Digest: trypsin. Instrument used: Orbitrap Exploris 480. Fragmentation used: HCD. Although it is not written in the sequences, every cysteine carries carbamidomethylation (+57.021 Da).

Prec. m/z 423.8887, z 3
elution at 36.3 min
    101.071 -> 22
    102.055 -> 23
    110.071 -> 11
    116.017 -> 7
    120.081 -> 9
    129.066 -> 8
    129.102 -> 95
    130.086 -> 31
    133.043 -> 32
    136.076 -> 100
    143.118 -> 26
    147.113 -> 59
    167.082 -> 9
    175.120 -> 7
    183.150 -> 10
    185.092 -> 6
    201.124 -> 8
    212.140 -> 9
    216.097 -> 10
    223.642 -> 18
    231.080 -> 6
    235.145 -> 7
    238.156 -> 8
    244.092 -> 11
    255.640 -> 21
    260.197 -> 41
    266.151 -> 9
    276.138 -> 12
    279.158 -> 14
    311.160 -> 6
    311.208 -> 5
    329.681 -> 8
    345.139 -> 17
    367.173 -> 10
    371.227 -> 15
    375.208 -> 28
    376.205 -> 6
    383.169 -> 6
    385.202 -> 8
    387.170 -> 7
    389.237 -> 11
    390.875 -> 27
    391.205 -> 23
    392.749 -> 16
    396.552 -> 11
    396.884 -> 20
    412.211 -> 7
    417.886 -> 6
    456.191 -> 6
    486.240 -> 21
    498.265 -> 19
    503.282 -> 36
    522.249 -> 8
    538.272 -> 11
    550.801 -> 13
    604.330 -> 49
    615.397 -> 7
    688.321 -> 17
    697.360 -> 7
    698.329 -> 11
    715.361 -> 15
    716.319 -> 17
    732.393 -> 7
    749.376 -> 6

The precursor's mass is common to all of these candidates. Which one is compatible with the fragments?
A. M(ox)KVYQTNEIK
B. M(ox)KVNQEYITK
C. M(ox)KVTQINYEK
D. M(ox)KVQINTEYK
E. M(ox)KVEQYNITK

Answer A: M(ox)KVYQTNEIK. Per candidate, the matched b and y ions number 9 for A, 4 for B, 3 for C, 3 for D and 3 for E.

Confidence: high
Peak labels: imm. Q = 101.071 | imm. E = 102.055 | y1-H2O = 129.102 | y1-NH3 = 130.086 | imm. Y = 136.076 | y1 = 147.113 | b2-CH4SO = 212.140 | y2 = 260.197 | b2 = 276.138 | b3-CH4SO = 311.208 | internal TNE = 345.139 | y3-H2O = 371.227 | b3 = 375.208 | y3 = 389.237 | precursor-H2O+++ = 417.886 | y4 = 503.282 | b4 = 538.272 | y5 = 604.330 | y6-NH3 = 715.361 | y6 = 732.393 | b6-H2O = 749.376